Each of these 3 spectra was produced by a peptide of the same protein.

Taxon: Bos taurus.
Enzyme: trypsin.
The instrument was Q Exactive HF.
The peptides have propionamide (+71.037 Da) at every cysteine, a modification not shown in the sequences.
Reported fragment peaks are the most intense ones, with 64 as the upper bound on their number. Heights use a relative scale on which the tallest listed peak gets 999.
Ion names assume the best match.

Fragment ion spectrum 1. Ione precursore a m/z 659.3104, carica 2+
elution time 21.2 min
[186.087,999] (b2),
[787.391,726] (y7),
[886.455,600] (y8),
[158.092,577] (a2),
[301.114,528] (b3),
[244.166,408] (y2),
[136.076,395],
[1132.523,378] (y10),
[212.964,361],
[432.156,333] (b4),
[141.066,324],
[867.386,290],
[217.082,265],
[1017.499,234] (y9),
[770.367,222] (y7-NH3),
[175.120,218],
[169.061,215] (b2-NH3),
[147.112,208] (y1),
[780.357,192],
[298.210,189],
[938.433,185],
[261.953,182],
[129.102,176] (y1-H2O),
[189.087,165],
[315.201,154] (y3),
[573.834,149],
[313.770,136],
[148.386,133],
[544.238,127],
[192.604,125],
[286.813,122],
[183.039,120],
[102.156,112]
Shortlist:
- NADMVQSQEAPK | 99%

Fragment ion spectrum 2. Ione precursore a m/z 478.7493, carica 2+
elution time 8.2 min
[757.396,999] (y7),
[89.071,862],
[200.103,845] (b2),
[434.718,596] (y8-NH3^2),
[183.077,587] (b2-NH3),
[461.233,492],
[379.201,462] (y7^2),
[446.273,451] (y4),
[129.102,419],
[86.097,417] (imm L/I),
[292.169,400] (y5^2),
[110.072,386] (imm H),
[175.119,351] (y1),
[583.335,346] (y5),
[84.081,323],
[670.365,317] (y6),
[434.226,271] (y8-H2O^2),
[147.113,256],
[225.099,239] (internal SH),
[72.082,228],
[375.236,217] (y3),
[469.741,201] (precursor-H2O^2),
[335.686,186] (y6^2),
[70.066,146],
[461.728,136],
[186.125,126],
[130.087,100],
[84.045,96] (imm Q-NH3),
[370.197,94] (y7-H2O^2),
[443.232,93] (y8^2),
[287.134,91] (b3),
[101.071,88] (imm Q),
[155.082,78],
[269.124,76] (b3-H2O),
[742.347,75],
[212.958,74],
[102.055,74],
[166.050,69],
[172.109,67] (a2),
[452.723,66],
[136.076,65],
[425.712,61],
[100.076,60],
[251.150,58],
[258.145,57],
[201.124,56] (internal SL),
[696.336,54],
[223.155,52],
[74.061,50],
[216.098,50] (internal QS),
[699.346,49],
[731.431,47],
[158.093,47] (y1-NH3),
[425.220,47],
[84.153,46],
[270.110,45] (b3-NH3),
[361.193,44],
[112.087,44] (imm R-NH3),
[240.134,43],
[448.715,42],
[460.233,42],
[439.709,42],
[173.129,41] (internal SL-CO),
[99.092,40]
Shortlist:
- AQSSHASLR | 99%

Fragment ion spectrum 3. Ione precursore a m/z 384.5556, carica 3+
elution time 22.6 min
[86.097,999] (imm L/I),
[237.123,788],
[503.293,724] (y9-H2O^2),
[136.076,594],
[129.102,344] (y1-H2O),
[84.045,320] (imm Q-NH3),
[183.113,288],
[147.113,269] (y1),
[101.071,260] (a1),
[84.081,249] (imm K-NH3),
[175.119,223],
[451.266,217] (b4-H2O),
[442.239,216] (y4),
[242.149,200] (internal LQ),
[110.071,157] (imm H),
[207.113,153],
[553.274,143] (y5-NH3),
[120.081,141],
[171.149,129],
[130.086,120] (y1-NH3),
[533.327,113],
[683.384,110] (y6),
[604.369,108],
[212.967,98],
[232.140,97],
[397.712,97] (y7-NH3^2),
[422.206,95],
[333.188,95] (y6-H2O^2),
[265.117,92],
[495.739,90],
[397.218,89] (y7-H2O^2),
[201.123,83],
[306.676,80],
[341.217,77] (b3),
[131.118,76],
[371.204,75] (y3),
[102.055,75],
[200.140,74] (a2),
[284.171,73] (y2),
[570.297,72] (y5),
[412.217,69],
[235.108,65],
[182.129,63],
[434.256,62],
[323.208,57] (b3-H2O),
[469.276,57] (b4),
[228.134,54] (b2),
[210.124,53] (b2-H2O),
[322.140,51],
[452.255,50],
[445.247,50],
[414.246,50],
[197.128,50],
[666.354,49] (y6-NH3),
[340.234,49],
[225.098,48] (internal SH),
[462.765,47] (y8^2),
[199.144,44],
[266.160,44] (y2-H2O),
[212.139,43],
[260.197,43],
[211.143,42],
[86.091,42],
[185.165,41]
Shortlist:
- QVLQLQASHK | 99%

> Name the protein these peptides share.
Ribosome binding protein 1 (RRBP1, F1MDC1).